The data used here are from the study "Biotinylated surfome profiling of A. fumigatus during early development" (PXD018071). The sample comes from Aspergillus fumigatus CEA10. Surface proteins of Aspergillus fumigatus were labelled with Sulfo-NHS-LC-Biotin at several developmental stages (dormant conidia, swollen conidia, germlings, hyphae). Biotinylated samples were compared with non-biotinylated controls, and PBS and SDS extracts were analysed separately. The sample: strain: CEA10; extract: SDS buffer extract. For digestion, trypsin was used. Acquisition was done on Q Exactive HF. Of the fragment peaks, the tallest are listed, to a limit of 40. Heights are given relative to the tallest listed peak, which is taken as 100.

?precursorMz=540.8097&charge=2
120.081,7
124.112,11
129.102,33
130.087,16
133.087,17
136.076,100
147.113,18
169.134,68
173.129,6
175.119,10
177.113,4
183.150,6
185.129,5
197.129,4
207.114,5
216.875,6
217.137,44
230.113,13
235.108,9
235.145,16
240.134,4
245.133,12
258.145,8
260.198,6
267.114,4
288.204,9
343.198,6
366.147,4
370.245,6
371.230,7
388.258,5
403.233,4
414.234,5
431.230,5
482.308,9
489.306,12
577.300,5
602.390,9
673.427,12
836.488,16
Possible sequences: {"IMYALTQIK": "99%"}
Modifications: none; Matched intensity: 63%; Measured neutral mass: 1079.605 Da; Order taken from the database: I1-M2
Explained peaks: 129.102 y1-H2O, 130.087 y1-NH3, 136.076 imm Y, 147.113 y1, 185.129 int. AL, 207.114 int. YA-CO, 217.137 a2, 230.113 int. TQ, 235.108 int. YA, 245.133 b2, 260.198 y2, 343.198 int. LTQ, 366.147 int. MYA, 370.245 y3-H2O, 371.230 y3-NH3, 388.258 y3, 414.234 int. ALTQ, 489.306 y4, 602.390 y5, 673.427 y6, 836.488 y7